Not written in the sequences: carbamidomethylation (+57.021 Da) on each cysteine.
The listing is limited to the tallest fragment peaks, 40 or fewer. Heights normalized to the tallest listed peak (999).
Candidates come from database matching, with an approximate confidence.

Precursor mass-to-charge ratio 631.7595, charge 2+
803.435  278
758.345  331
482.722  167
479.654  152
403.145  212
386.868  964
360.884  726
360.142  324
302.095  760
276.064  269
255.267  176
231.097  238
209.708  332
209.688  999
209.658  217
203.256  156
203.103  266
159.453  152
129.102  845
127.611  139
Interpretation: CDTQYEYQR - 90%
Modifications: only the fixed ones
Calculated monoisotopic mass: 1261.5034 Da
Mass error: +0.9 ppm
Share of listed intensity explained: 8%
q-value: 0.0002
Observed mass: 1261.504 Da
Marked peaks:
  276.064 b2
  758.345 y5

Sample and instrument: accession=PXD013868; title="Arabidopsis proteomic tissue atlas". Taxon: Arabidopsis thaliana. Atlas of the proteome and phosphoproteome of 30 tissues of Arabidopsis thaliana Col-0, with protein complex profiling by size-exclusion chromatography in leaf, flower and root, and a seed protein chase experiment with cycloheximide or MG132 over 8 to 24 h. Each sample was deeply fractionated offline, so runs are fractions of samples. Digest: trypsin. The instrument in this experiment was Q Exactive HF; ions were fragmented by HCD.